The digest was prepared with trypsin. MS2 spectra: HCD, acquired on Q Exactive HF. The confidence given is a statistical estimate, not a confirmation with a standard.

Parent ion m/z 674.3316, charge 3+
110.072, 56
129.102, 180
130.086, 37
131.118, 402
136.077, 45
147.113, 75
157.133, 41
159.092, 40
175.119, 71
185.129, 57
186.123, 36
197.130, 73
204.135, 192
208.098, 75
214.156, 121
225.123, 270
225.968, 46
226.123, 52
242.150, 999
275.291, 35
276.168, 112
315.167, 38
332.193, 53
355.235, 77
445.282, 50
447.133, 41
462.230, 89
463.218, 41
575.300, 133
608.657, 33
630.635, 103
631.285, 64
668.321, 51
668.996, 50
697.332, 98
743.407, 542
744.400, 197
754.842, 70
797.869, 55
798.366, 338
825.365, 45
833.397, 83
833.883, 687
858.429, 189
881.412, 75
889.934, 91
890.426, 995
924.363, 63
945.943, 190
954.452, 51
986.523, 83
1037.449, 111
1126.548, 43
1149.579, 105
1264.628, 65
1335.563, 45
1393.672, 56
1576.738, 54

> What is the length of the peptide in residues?
Residues: 18.

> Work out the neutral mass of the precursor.
From (m/z − 1.00728) × 3 we get 2019.973 Da.

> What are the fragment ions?
y1 +K 147.113, y2 +G 204.135, y3 +Q 332.193, y4 +L 445.282, y7 +PSN 743.407, y8 +D 858.429, y9 +K 986.523, y10 +Y 1149.579, y10²⁺ 575.300, y11 +N[+0.9840] 1264.628, y12 +E 1393.672, y12²⁺ 697.332, y13²⁺ +D 754.842, y14²⁺ +S 798.366, y15²⁺ +A 833.883, y16²⁺ +I 890.426, y17²⁺ +Q 954.452, b2 +LQ 242.150, b3 +I 355.235, b14 1576.738, y1-H2O 129.102, y1-NH3 130.086, y2-H2O 186.123, y3-NH3 315.167, y15-NH3²⁺ 825.365, y16-H2O²⁺ 881.412, y17-NH3²⁺ 945.943, b2-NH3 225.123, b11-NH3²⁺ 631.285, a2 214.156, parent-H2O³⁺ 668.321, int IA-CO 157.133, int IA 185.129, immonium Y 136.077

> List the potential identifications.
LQIASDEN[+0.9840]YKDPSNLQGK (prob. 0.99)

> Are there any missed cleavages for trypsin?
Number missed: 1, directly after K10.

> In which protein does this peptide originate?
Spectrin alpha chain, non-erythrocytic 1 (F2P81_016416, A0A6A4SL42), residues 142 to 159; it is shared, with other genes numbering 2.

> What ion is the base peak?
The peak at m/z 242.150 comes from b2, that is, the first 2 residues (LQ), charge 1+.